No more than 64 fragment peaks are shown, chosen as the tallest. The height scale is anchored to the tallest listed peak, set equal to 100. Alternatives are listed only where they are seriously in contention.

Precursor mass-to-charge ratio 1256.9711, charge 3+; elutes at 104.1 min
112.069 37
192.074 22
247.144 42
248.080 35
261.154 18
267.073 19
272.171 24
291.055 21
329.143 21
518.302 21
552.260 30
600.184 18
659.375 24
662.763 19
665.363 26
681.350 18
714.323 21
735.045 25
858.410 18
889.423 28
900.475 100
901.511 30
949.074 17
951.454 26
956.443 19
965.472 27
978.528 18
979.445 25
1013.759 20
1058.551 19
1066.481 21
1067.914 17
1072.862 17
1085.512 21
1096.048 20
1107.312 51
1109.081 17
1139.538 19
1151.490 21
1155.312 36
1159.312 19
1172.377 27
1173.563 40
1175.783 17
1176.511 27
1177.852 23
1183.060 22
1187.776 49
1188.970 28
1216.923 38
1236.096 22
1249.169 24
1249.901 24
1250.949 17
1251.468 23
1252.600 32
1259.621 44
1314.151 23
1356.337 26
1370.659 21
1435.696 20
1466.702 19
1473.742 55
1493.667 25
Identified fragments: 659.375 y6 | 1473.742 y28(2+) | 665.363 b6 | 1139.538 b11 | 858.410 b16(2+) | 965.472 b18(2+) +TL | 1314.151 b25(2+)
Top candidate: HATELLGTMQGGYNIETLVALLDDAELAAVAAEQLK, less likely, 30%

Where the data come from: Sample organism: Pseudomonas putida KT2440. Recorded for this sample: strain: KT2440; material: cell pellet; time: 10 hours. The proteins underwent trypsin digestion. Measurements were performed with 6550 iFunnel Q-TOF LC/MS as the instrument.